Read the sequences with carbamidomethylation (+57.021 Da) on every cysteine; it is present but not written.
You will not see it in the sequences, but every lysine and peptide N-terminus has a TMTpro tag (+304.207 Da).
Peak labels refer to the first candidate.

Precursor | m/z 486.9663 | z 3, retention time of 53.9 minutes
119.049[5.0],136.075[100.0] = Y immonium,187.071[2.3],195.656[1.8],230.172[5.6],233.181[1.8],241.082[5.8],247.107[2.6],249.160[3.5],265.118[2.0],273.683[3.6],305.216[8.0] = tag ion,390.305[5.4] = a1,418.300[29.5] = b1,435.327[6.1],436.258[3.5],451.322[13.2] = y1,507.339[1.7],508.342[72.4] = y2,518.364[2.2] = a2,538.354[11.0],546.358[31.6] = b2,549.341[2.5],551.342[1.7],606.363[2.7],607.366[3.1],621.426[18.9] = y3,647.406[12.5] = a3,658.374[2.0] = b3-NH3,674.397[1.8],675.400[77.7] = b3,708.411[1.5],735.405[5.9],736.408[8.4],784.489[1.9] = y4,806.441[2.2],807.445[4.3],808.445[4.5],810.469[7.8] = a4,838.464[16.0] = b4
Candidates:
  LQEYLGK	high
Mods: only the fixed ones
Elemental formula: C55[13C]14H113N11[15N]4O18
Cleavages seen: 6 of 6
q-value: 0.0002
Protein: La-related protein 1 (LARP1, Q6PKG0)
Observed mass: 1457.877 Da

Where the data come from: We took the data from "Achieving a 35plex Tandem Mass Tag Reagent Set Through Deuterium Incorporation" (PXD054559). Taxonomy: Homo sapiens. Recorded for this sample: material: cells. Peptides were generated by digestion with trypsin. The fragmentation method was HCD.